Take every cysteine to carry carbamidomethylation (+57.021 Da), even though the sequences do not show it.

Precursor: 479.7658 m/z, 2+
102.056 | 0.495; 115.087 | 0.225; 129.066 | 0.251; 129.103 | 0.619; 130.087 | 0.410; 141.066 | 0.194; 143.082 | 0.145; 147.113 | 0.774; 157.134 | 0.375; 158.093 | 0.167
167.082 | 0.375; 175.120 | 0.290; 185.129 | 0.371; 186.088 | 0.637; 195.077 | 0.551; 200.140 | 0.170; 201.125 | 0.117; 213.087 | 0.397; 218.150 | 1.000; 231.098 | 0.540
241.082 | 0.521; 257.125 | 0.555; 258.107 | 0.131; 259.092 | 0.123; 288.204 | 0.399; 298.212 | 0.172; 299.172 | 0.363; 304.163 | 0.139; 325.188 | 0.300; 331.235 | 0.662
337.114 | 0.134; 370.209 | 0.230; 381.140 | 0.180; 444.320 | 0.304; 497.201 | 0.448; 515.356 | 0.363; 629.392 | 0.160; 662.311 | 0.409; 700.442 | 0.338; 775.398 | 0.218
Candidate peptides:
1) EEANALLAK (prob. 0.99)
Mods: none
Elemental formula: C41H71N11O15
Calculated monoisotopic mass: 957.5131 Da
Intensity explained: 68%
Backbone bonds with an ion: 6 of 8
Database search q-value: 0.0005
Protein match: Fructose-bisphosphate aldolase class 1 (fda, A0AA87NQC8)
Location: 245-253
Fragment annotation:
102.056 a(1)
129.103 y(1)-H2O
130.087 y(1)-NH3
147.113 y(1)
157.134 internal AL-CO
158.093 internal AN-CO
185.129 internal AL
186.088 internal AN
200.140 y(2)-H2O
201.125 y(2)-NH3
218.150 y(2)
231.098 a(2)
241.082 b(2)-H2O
257.125 internal ANA
259.092 b(2)
298.212 internal ALL
299.172 internal NAL
331.235 y(3)
370.209 internal ANAL
444.320 y(4)
497.201 b(5)-H2O
515.356 y(5)
700.442 y(7)

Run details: Conditions of this sample: organism: Treponema sp. T19; material: cell pellet. Digestion: trypsin. Tandem mass spectra were obtained on Q Exactive.